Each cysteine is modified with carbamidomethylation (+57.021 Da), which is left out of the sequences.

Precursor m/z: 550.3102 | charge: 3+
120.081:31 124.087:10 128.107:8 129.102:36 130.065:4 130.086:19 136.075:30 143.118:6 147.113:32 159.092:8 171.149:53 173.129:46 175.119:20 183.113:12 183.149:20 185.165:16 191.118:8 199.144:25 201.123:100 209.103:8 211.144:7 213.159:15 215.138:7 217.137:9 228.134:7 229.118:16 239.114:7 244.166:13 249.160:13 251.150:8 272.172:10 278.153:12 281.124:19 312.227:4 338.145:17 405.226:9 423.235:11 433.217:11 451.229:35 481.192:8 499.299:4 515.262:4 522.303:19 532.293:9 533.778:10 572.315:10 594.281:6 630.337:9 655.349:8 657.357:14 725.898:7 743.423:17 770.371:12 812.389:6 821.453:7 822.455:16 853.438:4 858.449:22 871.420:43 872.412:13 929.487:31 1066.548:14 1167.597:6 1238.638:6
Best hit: VVLVATHADIMNIPR (prob. 0.99)
Modified residues: none
Theoretical neutral mass: 1647.9130 Da
Share of listed intensity explained: 23%
Cleavages seen: 12 of 14
Peaks accounted for:
120.081 31 ?
124.087 10 ?
128.107 8 ?
129.102 36 ?
130.065 4 ?
130.086 19 ?
136.075 30 ?
143.118 6 ?
147.113 32 ?
159.092 8 ?
171.149 53 a2+
173.129 46 ?
175.119 20 y1+
183.113 12 ?
183.149 20 ?
185.165 16 ?
191.118 8 ?
199.144 25 b2+
201.123 100 ?
209.103 8 ?
211.144 7 ?
213.159 15 ?
215.138 7 ?
217.137 9 ?
228.134 7 ?
229.118 16 ?
239.114 7 ?
244.166 13 ?
249.160 13 ?
251.150 8 ?
272.172 10 y2+
278.153 12 ?
281.124 19 ?
312.227 4 b3+
338.145 17 ?
405.226 9 ?
423.235 11 ?
433.217 11 ?
451.229 35 ?
481.192 8 ?
499.299 4 y4+
515.262 4 ?
522.303 19 ?
532.293 9 ?
533.778 10 y9++
572.315 10 ?
594.281 6 ?
630.337 9 y5+
655.349 8 ?
657.357 14 ?
725.898 7 y13++
743.423 17 y6+
770.371 12 ?
812.389 6 ?
821.453 7 ?
822.455 16 ?
853.438 4 ?
858.449 22 y7+
871.420 43 ?
872.412 13 ?
929.487 31 y8+
1066.548 14 y9+
1167.597 6 y10+
1238.638 6 y11+

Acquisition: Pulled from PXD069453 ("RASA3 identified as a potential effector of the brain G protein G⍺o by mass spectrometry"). Derived from Mus musculus. Recorded for this sample: material: whole brain lysate immunoprecipitate; treatment: control IgG IP; extract: gel plug in-gel tryptic digest. Proteolysis was carried out with trypsin. Instrument: Q Exactive Plus; fragmentation: HCD.